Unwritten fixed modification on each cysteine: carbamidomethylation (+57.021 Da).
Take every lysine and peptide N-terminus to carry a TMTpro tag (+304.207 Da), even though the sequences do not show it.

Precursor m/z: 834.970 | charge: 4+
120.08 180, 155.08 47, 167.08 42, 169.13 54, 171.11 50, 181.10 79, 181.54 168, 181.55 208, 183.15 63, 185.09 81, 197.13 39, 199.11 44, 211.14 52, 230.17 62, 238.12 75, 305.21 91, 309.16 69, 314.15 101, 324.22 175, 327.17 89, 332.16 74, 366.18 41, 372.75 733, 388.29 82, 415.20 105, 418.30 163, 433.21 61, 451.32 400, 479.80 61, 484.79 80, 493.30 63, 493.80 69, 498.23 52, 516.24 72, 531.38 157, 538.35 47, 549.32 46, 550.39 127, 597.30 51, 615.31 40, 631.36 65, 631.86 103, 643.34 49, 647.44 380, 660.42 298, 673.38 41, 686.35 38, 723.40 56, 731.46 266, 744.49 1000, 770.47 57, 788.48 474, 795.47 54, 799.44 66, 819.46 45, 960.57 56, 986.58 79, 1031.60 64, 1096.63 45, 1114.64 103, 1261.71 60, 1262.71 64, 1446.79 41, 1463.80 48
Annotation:
mz,ion
451.32,y1
550.39,y2
647.44,y3
324.22,y3++
744.49,y4
372.75,y4++
960.57,y6
1031.60,y7
418.30,b1
531.38,b2
660.42,b3
731.46,b4
788.48,b5
986.58,b7
1114.64,b8
1261.71,b9
1463.80,b11
770.47,b5-H2O
1096.63,b8-H2O
1446.79,b11-NH3
155.08,int GP
167.08,int PS-H2O
169.13,int PV-CO
171.11,int VA
181.10,int PT-H2O
183.15,int PL-CO
185.09,int PS
197.13,int PV
199.11,int PT
211.14,int PL
309.16,int PTQ-H2O
314.15,int PSF-H2O
327.17,int PTQ
332.16,int PSF
433.21,int PSFT
643.34,int PLPSFT
120.08,Imm-F
305.21,tag ion
1262.71,b9 isotope
ID: LLEAGPTQFTTPLPSFTTVASEPPVK
Posterior probability: 99%
Modified residues: only the fixed ones; Formula: C142[13C]14H248N30[15N]4O45; Calculated monoisotopic mass: 3335.8514 Da; Matched intensity: 77%; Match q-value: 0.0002; Source protein: Bromodomain-containing protein 8 (Brd8, Q8R3B7); Position in protein: 343-368; Species: Mus musculus; Neutral mass: 3335.851 Da; Stretches of unproven order: P6-T7, P12-V19, S21-E22

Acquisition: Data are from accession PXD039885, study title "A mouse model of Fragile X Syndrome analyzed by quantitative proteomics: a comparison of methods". Sample origin: Mus musculus. Conditions of this sample: material: cerebellum; tmt mix: wild type and Fmr1 knockout. Digestion protease: trypsin. Spectra were recorded on Orbitrap Eclipse using HCD fragmentation.